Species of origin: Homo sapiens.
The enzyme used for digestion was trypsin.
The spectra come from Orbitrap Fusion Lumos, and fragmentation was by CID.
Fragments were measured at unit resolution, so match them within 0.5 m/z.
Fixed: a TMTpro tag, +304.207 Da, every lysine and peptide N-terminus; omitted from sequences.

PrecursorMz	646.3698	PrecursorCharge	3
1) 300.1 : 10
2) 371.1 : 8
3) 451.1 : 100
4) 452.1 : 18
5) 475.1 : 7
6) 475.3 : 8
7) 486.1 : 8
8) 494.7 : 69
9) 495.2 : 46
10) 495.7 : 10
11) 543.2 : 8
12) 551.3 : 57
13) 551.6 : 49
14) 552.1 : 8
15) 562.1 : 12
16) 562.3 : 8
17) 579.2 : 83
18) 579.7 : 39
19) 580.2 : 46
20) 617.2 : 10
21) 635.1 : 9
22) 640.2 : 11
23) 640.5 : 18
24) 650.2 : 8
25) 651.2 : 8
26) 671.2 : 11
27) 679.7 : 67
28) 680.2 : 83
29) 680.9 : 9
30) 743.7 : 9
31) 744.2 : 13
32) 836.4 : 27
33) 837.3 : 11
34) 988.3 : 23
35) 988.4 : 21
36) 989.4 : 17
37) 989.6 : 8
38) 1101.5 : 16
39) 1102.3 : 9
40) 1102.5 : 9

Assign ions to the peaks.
{"y1 +K": 451.1, "y2 +Q": 579.2, "y3 +A": 650.2, "y5 +GE": 836.4, "y6^2+ +L": 475.3, "b7": 988.3, "b7^2+": 494.7, "b8 +L": 1101.5, "b8^2+": 551.3, "b9^2+ +G": 579.7, "b11^2+ +EA": 680.2, "b12^2+ +Q": 744.2, "y2-NH3": 562.1, "b3 or y9^2+": 617.2, "precursor-H2O^3+": 640.5, "y1 isotope": 452.1, "y5 isotope": 837.3, "b8 isotope": 1102.3}

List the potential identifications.
  PSQSANVLGEAQK	99%

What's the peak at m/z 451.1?
The signal at m/z 451.1 corresponds to y1, namely the last residue (K), charge 1+.

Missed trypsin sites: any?
None present.